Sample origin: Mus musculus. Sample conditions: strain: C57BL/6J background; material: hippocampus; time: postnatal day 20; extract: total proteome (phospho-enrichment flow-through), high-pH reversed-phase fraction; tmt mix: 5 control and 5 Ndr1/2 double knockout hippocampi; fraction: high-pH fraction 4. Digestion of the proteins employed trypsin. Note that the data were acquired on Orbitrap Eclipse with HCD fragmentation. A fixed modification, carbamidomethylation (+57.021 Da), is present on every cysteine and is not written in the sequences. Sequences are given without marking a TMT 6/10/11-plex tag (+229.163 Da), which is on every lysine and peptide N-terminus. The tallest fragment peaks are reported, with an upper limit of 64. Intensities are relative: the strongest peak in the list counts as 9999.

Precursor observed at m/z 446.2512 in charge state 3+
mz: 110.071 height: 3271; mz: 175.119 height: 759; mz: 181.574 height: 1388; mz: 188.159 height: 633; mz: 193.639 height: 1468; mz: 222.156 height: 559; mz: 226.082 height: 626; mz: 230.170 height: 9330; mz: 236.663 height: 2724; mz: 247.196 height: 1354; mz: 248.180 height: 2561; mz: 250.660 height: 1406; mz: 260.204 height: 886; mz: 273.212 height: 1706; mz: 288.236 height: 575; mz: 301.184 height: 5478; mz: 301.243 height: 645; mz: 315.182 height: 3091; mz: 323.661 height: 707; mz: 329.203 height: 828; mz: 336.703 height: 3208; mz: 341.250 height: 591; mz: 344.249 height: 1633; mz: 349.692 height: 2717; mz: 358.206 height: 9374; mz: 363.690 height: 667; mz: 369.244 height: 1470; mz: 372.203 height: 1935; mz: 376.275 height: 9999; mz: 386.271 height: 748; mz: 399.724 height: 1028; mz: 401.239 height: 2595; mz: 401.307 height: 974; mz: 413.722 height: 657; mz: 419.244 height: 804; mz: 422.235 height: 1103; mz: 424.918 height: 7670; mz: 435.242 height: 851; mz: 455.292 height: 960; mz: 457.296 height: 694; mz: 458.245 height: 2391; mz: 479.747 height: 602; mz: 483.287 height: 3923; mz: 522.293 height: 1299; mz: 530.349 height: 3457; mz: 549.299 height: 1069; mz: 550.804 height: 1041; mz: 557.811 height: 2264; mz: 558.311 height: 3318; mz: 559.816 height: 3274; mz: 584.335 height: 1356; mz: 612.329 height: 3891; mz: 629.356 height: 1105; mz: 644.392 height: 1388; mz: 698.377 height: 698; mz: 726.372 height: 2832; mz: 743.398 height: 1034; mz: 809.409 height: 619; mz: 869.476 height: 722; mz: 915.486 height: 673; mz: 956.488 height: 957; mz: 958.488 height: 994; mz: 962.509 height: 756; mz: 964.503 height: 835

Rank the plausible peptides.
* RNENM(+15.99)AK | near certain, 98%

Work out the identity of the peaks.
b1^2+ = 193.639, cleaved tag = 230.170, b2^2+ = 250.660, b3^2+ = 315.182, b4-NH3^2+ = 363.690, b4^2+ = 372.203, y1 = 376.275, b1 = 386.271, precursor-CH4SO^3+ = 424.918, b2-NH3 = 483.287, y3-CH4SO = 530.349, b3-NH3 = 612.329, b3 = 629.356, y4-CH4SO = 644.392, b4-NH3 = 726.372, b4 = 743.398

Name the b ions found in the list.
b1, b2, b3 and b4.